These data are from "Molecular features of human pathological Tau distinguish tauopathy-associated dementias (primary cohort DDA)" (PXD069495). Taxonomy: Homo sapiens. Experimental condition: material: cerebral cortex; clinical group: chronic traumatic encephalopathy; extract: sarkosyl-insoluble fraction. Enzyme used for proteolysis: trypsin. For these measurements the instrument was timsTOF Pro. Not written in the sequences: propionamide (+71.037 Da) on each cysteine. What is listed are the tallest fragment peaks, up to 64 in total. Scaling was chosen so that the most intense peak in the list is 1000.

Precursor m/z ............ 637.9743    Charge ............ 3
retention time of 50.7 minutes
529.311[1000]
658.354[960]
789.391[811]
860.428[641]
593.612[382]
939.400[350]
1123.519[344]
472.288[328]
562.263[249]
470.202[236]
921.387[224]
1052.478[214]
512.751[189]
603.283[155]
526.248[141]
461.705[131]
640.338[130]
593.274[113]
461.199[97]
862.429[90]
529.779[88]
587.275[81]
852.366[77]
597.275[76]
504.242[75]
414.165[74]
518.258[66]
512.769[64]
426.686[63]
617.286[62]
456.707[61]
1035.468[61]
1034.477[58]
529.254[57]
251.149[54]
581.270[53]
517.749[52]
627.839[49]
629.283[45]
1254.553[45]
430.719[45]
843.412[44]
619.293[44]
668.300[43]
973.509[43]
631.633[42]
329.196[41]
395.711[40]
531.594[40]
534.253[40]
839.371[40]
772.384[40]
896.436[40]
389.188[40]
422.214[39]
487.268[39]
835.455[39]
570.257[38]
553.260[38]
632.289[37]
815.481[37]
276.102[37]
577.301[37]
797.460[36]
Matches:
1. CTLHPNDSLAMEGPLSR: 99%
Mods: only the fixed ones
Monoisotopic mass: 1910.8979 Da
Matched intensity: 72%
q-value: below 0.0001
Protein's organism: Homo sapiens
Measured neutral mass: 1910.901 Da
Order not shown by the fragments: C1-T2, P5-D7, P14-R17
Identified fragments:
| m/z | ion |
|---|---|
| 472.288 | y4 |
| 529.311 | y5 |
| 658.354 | y6 |
| 789.391 | y7 |
| 860.428 | y8 |
| 430.719 | y8^2 |
| 973.509 | y9 |
| 487.268 | y9^2 |
| 276.102 | b2 |
| 389.188 | b3 |
| 526.248 | b4 |
| 852.366 | b7 |
| 426.686 | b7^2 |
| 939.400 | b8 |
| 470.202 | b8^2 |
| 1052.478 | b9 |
| 1123.519 | b10 |
| 562.263 | b10^2 |
| 1254.553 | b11 |
| 640.338 | y6-H2O |
| 843.412 | y8-NH3 |
| 921.387 | b8-H2O |
| 461.199 | b8-H2O^2 |
| 1034.477 | b9-H2O |
| 1035.468 | b9-NH3 |
| 553.260 | b10-H2O^2 |
| 632.289 | prec-NH3^3 |
| 251.149 | int. LH |
| 414.165 | int. PNDS |